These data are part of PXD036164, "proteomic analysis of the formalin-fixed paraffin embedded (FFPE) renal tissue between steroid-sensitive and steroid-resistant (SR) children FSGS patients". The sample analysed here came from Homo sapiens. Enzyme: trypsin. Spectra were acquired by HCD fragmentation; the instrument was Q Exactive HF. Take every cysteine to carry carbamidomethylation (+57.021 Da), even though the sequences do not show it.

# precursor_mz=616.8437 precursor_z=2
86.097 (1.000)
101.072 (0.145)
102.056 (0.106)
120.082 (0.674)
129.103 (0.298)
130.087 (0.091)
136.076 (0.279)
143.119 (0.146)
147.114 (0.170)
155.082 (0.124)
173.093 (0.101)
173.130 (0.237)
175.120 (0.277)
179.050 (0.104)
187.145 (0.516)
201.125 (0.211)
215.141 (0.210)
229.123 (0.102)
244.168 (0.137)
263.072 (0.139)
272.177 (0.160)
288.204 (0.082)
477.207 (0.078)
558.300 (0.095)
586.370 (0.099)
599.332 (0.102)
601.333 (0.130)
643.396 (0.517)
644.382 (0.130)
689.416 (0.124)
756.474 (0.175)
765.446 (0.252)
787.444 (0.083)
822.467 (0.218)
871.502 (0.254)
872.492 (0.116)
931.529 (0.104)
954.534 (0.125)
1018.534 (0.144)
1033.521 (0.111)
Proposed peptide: TLM[Oxidation]N[Deamidated]LGGLAVAR - 99%
Mods: oxidation on M3 and deamidation on N4 | Molecular formula: C52H93N15O17S | Monoisotopic mass: 1231.6595 Da | Precursor mass error: +10.9 ppm | Cleavages seen: 6 of 11 | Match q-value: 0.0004 | Taxon: Homo sapiens | Neutral mass: 1231.673 Da
Fragment matches:
  86.10 immonium L/I
  175.12 y1
  187.15 a2
  215.14 b2
  263.07 int M[Oxidation]N[Deamidated]
  477.21 b4
  586.37 y6
  643.40 y7
  756.47 y8
  871.50 y9
  1018.53 y10